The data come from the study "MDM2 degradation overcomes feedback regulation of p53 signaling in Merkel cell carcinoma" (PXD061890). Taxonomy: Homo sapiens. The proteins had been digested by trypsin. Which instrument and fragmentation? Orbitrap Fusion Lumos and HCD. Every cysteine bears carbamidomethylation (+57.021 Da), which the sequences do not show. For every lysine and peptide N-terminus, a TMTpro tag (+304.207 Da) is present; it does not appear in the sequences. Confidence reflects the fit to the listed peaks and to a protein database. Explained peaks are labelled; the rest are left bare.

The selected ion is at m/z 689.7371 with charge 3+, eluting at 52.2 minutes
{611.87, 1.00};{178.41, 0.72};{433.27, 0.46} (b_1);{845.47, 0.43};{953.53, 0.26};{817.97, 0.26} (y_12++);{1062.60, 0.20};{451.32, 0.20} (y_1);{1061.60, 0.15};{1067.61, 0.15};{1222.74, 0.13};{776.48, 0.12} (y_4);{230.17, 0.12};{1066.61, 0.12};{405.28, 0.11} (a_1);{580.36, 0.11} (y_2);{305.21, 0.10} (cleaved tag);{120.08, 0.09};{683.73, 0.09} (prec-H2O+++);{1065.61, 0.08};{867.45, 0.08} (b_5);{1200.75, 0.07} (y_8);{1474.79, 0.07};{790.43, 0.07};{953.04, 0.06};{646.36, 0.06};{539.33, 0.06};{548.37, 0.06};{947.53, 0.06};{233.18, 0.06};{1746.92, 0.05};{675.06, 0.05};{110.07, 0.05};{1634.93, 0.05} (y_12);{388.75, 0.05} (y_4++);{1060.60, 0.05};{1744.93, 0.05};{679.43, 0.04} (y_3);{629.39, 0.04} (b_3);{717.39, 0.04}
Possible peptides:
  QPVTDPLLTPVEK + a sodium ion in place of a proton (+21.982 Da) (site open) (prob. 90%)
Observed mass: 2066.189 Da